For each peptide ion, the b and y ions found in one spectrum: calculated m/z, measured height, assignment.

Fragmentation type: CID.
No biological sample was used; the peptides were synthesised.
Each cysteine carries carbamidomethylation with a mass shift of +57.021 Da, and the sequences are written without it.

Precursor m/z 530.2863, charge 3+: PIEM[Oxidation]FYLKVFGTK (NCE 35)
(211.144;7) = b2;(305.182;2) = y3;(340.187;4) = b3;
(396.753;3) = y7^2+;(452.250;8) = y4;(478.284;3) = y8^2+;
(487.222;4) = b4;(519.770;1) = b8^2+;(551.319;13) = y5;
(569.304;3) = b9^2+;(625.336;7) = y10^2+;(634.291;8) = b5;
(671.349;2) = b11^2+;(679.414;10) = y6;(689.857;100) = y11^2+;
(721.873;2) = b12^2+;(746.399;47) = y12^2+;(792.498;7) = y7;
(797.354;5) = b6;(910.438;4) = b7;(955.561;1) = y8;
(1102.630;2) = y9

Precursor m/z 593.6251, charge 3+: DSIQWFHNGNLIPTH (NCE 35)
(203.066;2) = b2;(257.124;2) = y2;(316.150;8) = b3;
(347.698;3) = y6^2+;(354.177;70) = y3;(376.208;1) = y7^2+;
(444.209;8) = b4;(457.711;2) = b7^2+;(467.261;59) = y4;
(501.759;26) = y9^2+;(514.733;4) = b8^2+;(543.244;10) = b9^2+;
(575.294;58) = y10^2+;(580.345;26) = y5;(600.265;9) = b10^2+;
(630.288;14) = b5;(656.807;91) = b11^2+;(668.333;96) = y11^2+;
(694.388;8) = y6;(713.349;39) = b12^2+;(732.363;100) = y12^2+;
(751.410;3) = y7;(761.875;2) = b13^2+;(777.357;9) = b6;
(788.905;29) = y13^2+;(812.399;2) = b14^2+;(832.421;5) = y14^2+;
(914.416;1) = b7;(1028.458;1) = b8;(1085.480;3) = b9;
(1199.523;2) = b10;(1312.607;2) = b11

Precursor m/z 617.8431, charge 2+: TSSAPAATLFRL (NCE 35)
(189.087;3) = b2;(276.119;2) = b3;(288.203;5) = y2;
(347.156;9) = b4;(435.271;12) = y3;(444.769;30) = y8^2+;
(480.287;7) = y9^2+;(515.246;32) = b6;(523.803;5) = y10^2+;
(548.355;11) = y4;(552.296;35) = b11^2+;(567.319;9) = y11^2+;
(586.283;16) = b7;(649.403;16) = y5;(687.331;3) = b8;
(720.440;11) = y6;(791.477;5) = y7;(800.415;3) = b9;
(888.530;100) = y8;(947.483;2) = b10;(959.567;6) = y9;
(1046.599;12) = y10

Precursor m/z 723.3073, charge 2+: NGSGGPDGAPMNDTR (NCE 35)
(259.104;1) = b3;(276.167;16) = y2;(373.147;2) = b5;
(391.194;3) = y3;(505.237;5) = y4;(537.238;5) = y10^2+;
(565.748;7) = y11^2+;(585.226;12) = b7;(594.259;13) = y12^2+;
(636.277;3) = y5;(637.775;10) = y13^2+;(642.248;3) = b8;
(666.286;11) = y14^2+;(713.285;38) = b9;(733.330;100) = y6;
(804.367;8) = y7;(861.388;20) = y8;(941.378;4) = b11;
(976.415;2) = y9;(1055.421;2) = b12;(1073.468;16) = y10;
(1130.490;5) = y11;(1170.448;16) = b13;(1187.511;10) = y12;
(1271.496;3) = b14

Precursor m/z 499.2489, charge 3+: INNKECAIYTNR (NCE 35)
(175.119;5) = y1;(228.134;5) = b2;(277.140;11) = y4^2+;
(289.162;5) = y2;(300.161;4) = b5^2+;(333.682;8) = y5^2+;
(342.177;3) = b3;(369.201;6) = y6^2+;(380.176;4) = b6^2+;
(390.210;30) = y3;(415.695;37) = b7^2+;(449.216;11) = y7^2+;
(470.272;6) = b4;(472.237;73) = b8^2+;(513.737;3) = y8^2+;
(553.273;100) = y4;(577.785;6) = y9^2+;(599.315;3) = b5;
(604.292;3) = b10^2+;(634.806;53) = y10^2+;(661.314;1) = b11^2+;
(666.357;19) = y5;(691.828;44) = y11^2+;(737.394;5) = y6;
(759.345;1) = b6;(830.383;23) = b7;(943.467;5) = b8

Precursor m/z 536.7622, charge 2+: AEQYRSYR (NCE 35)
(175.119;13) = y1;(201.087;7) = b2;(291.161;1) = y4^2+;
(329.146;7) = b3;(338.182;5) = y2;(372.693;2) = y5^2+;
(425.214;19) = y3;(436.722;100) = y6^2+;(492.209;3) = b4;
(501.244;5) = y7^2+;(648.310;4) = b5;(735.342;6) = b6;
(744.379;3) = y5;(898.405;20) = b7

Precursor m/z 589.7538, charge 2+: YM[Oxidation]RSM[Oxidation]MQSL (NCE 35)
(219.134;11) = y2;(311.106;6) = b2;(347.193;7) = y3;
(416.661;4) = b6^2+;(434.704;1) = y7^2+;(467.207;15) = b3;
(478.233;2) = y4;(480.690;30) = b7^2+;(508.222;4) = y8^2+;
(524.206;100) = b8^2+;(554.239;6) = b4;(625.268;4) = y5;
(712.300;5) = y6;(832.315;28) = b6;(868.402;20) = y7;
(960.374;24) = b7;(1015.437;2) = y8;(1047.406;2) = b8

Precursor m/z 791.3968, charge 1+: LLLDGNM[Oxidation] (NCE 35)
(280.096;9) = y2;(337.118;13) = y3;(340.259;2) = b3;
(452.145;31) = y4;(455.286;11) = b4;(512.308;5) = b5;
(565.229;100) = y5;(626.351;35) = b6;(678.313;10) = y6

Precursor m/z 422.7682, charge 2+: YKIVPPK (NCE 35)
(147.113;8) = y1;(244.166;6) = y2;(292.166;45) = b2;
(301.189;2) = b5^2+;(341.218;100) = y3;(349.715;2) = b6^2+;
(405.250;22) = b3;(440.287;23) = y4;(504.318;37) = b4;
(553.371;87) = y5;(601.371;7) = b5;(681.466;3) = y6;
(698.424;9) = b6